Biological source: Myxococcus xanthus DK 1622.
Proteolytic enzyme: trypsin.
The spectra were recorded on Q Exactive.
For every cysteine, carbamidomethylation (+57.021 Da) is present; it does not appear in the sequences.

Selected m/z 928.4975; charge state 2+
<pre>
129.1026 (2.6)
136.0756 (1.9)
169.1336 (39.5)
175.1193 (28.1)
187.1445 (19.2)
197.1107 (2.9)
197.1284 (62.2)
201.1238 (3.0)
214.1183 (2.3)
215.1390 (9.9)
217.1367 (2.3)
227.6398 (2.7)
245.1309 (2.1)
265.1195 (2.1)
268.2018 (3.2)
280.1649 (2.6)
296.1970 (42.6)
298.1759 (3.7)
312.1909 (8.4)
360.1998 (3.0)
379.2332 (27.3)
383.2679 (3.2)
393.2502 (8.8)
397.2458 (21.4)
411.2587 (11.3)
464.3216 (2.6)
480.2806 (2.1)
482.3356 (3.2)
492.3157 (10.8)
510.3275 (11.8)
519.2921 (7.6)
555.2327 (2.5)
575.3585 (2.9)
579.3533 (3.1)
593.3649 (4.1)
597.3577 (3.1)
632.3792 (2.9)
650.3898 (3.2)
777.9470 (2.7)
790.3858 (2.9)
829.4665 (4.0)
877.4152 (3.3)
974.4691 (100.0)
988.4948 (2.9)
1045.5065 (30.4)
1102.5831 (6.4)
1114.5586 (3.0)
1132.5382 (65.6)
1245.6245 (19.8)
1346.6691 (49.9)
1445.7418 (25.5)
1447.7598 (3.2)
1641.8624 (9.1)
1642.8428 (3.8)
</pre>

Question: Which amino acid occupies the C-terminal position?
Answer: Arginine, R.

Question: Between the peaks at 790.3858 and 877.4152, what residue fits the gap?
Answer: The separation is 87.0294, consistent with serine (S) at residue mass 87.0320.

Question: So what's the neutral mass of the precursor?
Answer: M = (m/z − 1.00728) × 2 = 1854.980 Da.

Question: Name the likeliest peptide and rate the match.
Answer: TLPVVTLSAPSGGWTVDR [99%]

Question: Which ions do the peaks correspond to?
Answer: 974.47 = y9 | 1132.54 = y11 | 197.13 = b2-H2O | 1346.67 = y13 | 296.20 = internal PVV | 1045.51 = y10 | 175.12 = y1 | 1445.74 = y14 | 397.25 = internal PVVT | 1245.62 = y12 | 187.14 = a2 | 510.33 = b5 | 411.26 = b4 | 492.32 = b5-H2O | 215.14 = b2 | 1641.86 = y16 | 393.25 = b4-H2O | 312.19 = b3 | 593.36 = b6-H2O | 877.42 = y8 | 383.27 = a4 | 482.34 = a5 | 597.36 = internal PVVTLS | 201.12 = internal VT | 790.39 = y7

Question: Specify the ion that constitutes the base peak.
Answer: The signal at m/z 974.4691 is annotated y9: the last 9 residues (PSGGWTVDR), charge 1+.